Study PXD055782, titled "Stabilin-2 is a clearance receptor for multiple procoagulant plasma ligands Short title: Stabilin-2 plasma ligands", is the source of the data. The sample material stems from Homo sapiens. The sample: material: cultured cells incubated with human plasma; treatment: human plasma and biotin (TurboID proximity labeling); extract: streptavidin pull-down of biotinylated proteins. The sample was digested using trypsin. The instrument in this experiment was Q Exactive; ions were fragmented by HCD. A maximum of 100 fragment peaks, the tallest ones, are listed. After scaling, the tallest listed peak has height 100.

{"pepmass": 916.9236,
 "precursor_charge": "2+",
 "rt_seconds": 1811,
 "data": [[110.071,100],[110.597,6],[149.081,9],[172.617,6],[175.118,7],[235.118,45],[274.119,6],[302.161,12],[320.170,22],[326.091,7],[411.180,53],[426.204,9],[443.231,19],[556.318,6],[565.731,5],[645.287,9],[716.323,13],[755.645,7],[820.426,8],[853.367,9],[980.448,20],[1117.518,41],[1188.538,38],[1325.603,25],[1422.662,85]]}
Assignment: IC(+57.02)HPHAHC(+57.02)TYLGPNR [secure]
Modified residues: carbamidomethylation on C2 and carbamidomethylation on C8
Elemental formula: C78H117N27O21S2
Calculated mass: 1831.8359 Da
Bonds covered: 10 of 14
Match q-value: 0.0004
Taxon: Homo sapiens
Peak annotations: 110.071 immonium H | 175.118 y1+ | 235.118 int. HP | 274.119 b2+ | 411.180 b3+ | 426.204 y4-NH3+ | 443.231 y4+ | 556.318 y5+ | 645.287 b5+ | 716.323 b6+ | 820.426 y7+ | 853.367 b7+ | 980.448 y8+ | 1117.518 y9+ | 1188.538 y10+ | 1325.603 y11+ | 1422.662 y12+